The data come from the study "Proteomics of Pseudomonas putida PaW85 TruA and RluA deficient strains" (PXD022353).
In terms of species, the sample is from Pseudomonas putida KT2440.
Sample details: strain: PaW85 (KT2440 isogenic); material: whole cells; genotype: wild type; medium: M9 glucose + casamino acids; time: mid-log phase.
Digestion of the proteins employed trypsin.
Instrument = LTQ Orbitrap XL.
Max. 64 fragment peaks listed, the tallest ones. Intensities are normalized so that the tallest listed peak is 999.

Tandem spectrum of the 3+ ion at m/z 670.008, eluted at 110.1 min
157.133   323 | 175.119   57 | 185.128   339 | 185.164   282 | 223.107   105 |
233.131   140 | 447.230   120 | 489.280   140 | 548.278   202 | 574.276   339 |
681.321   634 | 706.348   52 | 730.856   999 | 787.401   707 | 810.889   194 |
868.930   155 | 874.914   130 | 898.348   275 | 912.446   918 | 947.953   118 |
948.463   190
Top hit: LASYLVVDNASRDDSVQR
Assignment confidence: 0.99
Close rivals: none in contention
Modified residues: none
Formula: C84H138N26O31
Theoretical neutral mass: 2007.0021 Da
Matched intensity: 77%
Bonds covered: 9 of 17
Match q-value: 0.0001
Organism: Pseudomonas putida
Neutral mass: 2007.002 Da
Stretches of unproven order: V7-D8, N9-D14, S15-Q17
Identified fragments: 157.133 a2, 175.119 y1, 185.128 b2, 489.280 y4, 574.276 y10++, 681.321 y12++, 730.856 y13++, 787.401 y14++, 868.930 y15++, 912.446 y16++, 947.953 y17++, 948.463 y17++ 13C